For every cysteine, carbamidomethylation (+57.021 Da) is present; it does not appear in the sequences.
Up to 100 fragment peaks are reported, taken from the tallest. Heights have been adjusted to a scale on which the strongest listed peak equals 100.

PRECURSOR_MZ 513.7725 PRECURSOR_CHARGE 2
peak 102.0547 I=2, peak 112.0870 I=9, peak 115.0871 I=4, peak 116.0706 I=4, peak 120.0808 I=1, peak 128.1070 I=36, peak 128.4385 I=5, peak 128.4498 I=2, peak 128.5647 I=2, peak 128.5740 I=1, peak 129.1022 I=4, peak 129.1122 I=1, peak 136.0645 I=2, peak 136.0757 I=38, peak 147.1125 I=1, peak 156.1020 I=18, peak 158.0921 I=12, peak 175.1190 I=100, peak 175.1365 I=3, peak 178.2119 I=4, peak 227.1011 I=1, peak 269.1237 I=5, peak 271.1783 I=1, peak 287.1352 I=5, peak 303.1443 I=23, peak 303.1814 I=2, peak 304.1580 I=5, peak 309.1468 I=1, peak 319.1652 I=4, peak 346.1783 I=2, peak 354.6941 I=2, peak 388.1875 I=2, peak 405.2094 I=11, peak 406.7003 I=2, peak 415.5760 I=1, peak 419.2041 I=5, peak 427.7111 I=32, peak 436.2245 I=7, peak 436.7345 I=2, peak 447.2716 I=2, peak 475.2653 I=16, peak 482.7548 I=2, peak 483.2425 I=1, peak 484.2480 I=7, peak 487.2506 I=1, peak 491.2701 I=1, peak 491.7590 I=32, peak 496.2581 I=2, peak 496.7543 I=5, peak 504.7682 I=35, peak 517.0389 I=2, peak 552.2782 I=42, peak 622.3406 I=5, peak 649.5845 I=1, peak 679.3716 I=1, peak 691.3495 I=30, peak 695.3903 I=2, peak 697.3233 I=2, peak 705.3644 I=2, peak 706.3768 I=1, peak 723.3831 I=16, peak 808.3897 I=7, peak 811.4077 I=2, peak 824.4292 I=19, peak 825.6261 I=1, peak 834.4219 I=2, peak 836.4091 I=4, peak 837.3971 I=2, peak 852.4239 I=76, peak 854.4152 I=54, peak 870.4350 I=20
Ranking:
- [+42.0106]-LYRFTER [highly likely, 90%]
Modified residues: acetylation on the N-terminus; Elemental formula: C47H71N13O13; Calculated mass: 1025.5294 Da; Mass error: +1.0 ppm; Matched intensity: 77%; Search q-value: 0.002
Fragment annotation:
- 175.1190: y1+
- 304.1580: y2+
- 405.2094: y3+
- 552.2782: y4+
- 354.6941: y5++
- 436.2245: y6++
- 156.1020: b1+
- 319.1652: b2+
- 475.2653: b3+
- 622.3406: b4+
- 723.3831: b5+
- 852.4239: b6+
- 158.0921: y1-NH3+
- 287.1352: y2-NH3+
- 691.3495: y5-NH3+
- 346.1783: y5-NH3++
- 854.4152: y6-NH3+
- 427.7111: y6-NH3++
- 834.4219: b6-H2O+
- 128.1070: a1+
- 447.2716: a3+
- 695.3903: a5+
- 824.4292: a6+
- 504.7682: p-H2O++
- 102.0547: imm. E
- 112.0870: imm. R-NH3
- 120.0808: imm. F
- 129.1122: imm. R
- 136.0757: imm. Y

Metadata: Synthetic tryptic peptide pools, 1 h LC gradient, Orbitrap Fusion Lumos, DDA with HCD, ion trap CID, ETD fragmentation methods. Sample conditions: run type: standard; material: synthetic tryptic peptide pool. Spectra were acquired by HCD fragmentation. Source: synthetic peptides.